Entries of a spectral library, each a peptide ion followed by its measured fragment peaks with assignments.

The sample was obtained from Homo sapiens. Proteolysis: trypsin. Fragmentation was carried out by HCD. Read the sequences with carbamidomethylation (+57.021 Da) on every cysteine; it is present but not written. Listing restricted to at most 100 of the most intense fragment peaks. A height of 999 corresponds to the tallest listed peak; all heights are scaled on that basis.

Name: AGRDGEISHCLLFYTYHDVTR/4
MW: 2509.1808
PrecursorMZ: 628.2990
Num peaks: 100
175.12 255 y1+
185.17 107
187.07 105
187.14 99
199.18 343
201.12 107
216.10 94
227.17 123
233.13 568
233.15 472
235.11 102
244.17 583
259.11 119
261.13 392
267.19 132
276.13 349
289.19 112
298.14 100
314.16 634 y5++
350.13 136
375.24 230 y3+
395.69 123 y6++
409.22 130
421.16 364
448.22 254
458.25 128
462.22 326 b9++
471.25 731
490.26 742 y4+
522.31 703
528.24 381
542.23 419 b10++
550.33 295
553.27 106
575.61 281 y13+++
575.94 371 y13+++ M+1
586.26 261 b6+
589.32 106
596.31 115
598.78 528 b11++
601.29 116 y9++
601.79 118 y9++ M+1
604.62 262 y14+++
617.54 97
621.81 281
623.80 325 precursor-H2O++++
624.05 675 precursor-NH3++++
624.30 440 precursor-NH3++++ M+1
641.82 121
651.34 335
655.32 747 b12++
657.83 128 y10++
658.33 133 y10++ M+1
663.42 482
680.35 121
681.87 130
698.33 501
714.37 328 y11++
714.86 311
718.84 103
721.41 124
722.38 523
728.85 459 b13++
729.36 473 b13++ M+1
735.41 822
761.38 316
764.37 97
765.38 290
768.37 130 b8-H2O+
775.39 340
786.38 506 b8+
790.38 470 y6+
794.38 394 y12++
794.89 486
802.95 108
803.38 128
803.88 265
810.39 231 b14++
810.90 127
817.91 119
824.92 99
825.43 434
834.47 334
835.47 455
842.44 308
851.90 416 b15-H2O++
859.41 115
861.41 107
891.43 408 y7+
915.49 232
923.43 108 b9+
933.94 124 b16-NH3++
941.49 464
943.45 104
994.50 999
1032.03 100
1054.49 280 y8+
1055.48 116
1127.55 131
1201.56 99 y9+
Assignment confidence: probable, 90%

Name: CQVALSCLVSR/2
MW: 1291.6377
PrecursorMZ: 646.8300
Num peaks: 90
181.06 74
183.11 26 int. LS-H2O
185.13 18 int. AL
187.07 33
191.08 14
197.13 23
198.09 112
201.12 25 int. LS
209.83 16
215.14 78
224.10 17
225.12 20
226.08 19
228.13 25 int. QV
230.11 18
240.10 17
242.11 45
243.13 43
244.09 37
248.16 17
258.11 25
258.15 16
262.15 45 y2+
268.13 24
268.17 26
269.12 22
271.09 22 b2-H2O+
272.07 79 b2-NH3+
282.14 21
288.20 81
289.10 632 b2+
315.13 25
343.14 30
357.18 22
360.17 29 a3+
361.25 30
371.14 40 b3-NH3+
388.16 288 b3+
428.21 22
442.18 29 b4-NH3+
457.06 24
459.20 84 b4+
504.27 20
506.27 27
523.26 82
538.85 30
551.58 24
557.81 41 y10-H2O++
584.97 30
585.31 34
585.64 24
606.27 27
634.33 187 y5+
635.33 24
637.82 171 precursor-H2O++
659.82 96
660.32 159
705.37 120
706.36 31
715.35 40
715.84 42
716.33 33
717.37 46
718.40 30
721.37 466 y6+
735.36 44
752.37 29
763.38 46
773.45 28
806.41 149
828.44 28
834.45 463 y7+
848.43 42
850.46 82
876.96 33
888.46 42 y8-NH3+
900.45 31
901.43 29
905.49 999 y8+
928.41 27
929.56 44
935.45 137
936.44 217
977.47 39
979.49 35
980.50 42
1004.56 800 y9+
1050.54 113
1063.52 101
1115.58 79 y10-NH3+
Assignment confidence: confident, 99%